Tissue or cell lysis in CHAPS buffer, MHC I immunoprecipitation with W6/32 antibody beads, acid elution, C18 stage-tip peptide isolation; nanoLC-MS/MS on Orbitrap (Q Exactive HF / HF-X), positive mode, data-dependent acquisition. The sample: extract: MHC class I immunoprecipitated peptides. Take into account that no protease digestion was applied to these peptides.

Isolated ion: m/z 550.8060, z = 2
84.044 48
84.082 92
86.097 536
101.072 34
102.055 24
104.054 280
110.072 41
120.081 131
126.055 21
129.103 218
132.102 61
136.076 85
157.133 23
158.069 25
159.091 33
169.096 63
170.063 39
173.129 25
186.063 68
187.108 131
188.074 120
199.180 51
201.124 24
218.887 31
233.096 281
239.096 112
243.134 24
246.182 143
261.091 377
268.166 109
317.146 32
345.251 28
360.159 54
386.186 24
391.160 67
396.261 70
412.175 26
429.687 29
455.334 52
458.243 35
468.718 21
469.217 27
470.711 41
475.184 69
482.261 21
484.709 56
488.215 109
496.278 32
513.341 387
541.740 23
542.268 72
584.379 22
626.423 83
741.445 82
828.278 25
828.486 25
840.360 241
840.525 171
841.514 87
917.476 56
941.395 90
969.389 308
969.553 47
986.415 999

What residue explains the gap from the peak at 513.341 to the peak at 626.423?
Subtraction gives 113.082, which matches the residue mass of leucine or isoleucine (L/I) (113.084).

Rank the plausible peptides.
MEVDIPAVKV (confidence 0.99)

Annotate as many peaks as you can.
246.18	y2
345.25	y3
513.34	y5
626.42	y6
741.45	y7
840.53	y8
969.55	y9
261.09	b2
360.16	b3
475.18	b4
233.10	a2
268.17	internal PAV
396.26	internal PAVK
84.04	Imm-E-H2O
84.08	Imm-K-NH3
86.10	Imm-L/I
102.06	Imm-E
104.05	Imm-M